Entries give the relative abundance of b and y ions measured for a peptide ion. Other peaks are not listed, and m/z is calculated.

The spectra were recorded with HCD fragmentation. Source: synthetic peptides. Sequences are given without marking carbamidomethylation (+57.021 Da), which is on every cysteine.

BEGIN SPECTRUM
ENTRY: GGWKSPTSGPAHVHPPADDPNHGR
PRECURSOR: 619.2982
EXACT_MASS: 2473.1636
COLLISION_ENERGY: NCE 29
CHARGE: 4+
# mass/charge, Relative intensity %, Annotation
290.651, 32, y5++
301.130, 5, b3+
348.165, 21, y6++
369.199, 5, y3+
429.224, 11, b4+
489.723, 5, y9++
516.257, 16, b5+
538.249, 100, y10++
539.594, 5, y15+++
558.601, 11, y16+++
580.295, 42, y5+
582.283, 11, b12++
587.612, 11, y17+++
593.957, 5, b18+++
606.779, 11, y11++
621.294, 5, y18+++
631.817, 11, b13++
632.299, 26, b19+++
653.645, 32, y19+++
682.656, 37, y20+++
695.322, 11, y6+
700.347, 37, b14++
724.843, 11, y13++
725.354, 16, y21+++
808.887, 16, y15++
858.410, 5, b9+
880.914, 16, y17++
890.432, 5, b18++
947.945, 21, b19++
1026.500, 5, b11+
1075.492, 11, y10+
END SPECTRUM

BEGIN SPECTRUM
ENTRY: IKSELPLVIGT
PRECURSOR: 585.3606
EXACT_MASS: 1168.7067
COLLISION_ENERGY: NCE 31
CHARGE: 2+
# mass/charge, Relative intensity %, Annotation
120.066, 18, y1+
177.087, 21, y2+
242.186, 7, b2+
290.171, 10, y3+
334.703, 13, b6++
389.239, 3, y4+
391.245, 3, b7++
440.779, 6, b8++
458.261, 13, b4+
571.345, 22, b5+
599.376, 12, y6+
668.398, 8, b6+
781.482, 53, b7+
880.550, 100, b8+
993.634, 15, b9+
1050.656, 2, b10+
END SPECTRUM

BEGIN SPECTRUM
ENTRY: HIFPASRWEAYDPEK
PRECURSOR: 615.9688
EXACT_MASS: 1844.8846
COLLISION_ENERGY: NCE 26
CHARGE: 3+
# mass/charge, Relative intensity %, Annotation
147.113, 14, y1+
251.150, 59, b2+
373.208, 91, y3+
398.219, 14, b3+
598.304, 5, b10++
724.844, 32, y12++
737.349, 77, b12++
798.378, 100, y13++
850.397, 9, b14++
854.920, 23, y14++
END SPECTRUM

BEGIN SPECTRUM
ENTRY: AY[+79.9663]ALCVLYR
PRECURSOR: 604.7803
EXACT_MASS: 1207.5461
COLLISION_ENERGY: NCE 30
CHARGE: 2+
# mass/charge, Relative intensity %, Annotation
175.119, 19, y1+
315.074, 81, b2+
338.182, 21, y2+
355.686, 1, y5++
386.111, 78, b3+
412.228, 1, y6++
451.266, 33, y3+
499.195, 11, b4+
550.335, 31, y4+
659.226, 3, b5+
710.365, 86, y5+
758.294, 1, b6+
823.449, 45, y6+
894.487, 100, y7+
1137.516, 13, y8+
END SPECTRUM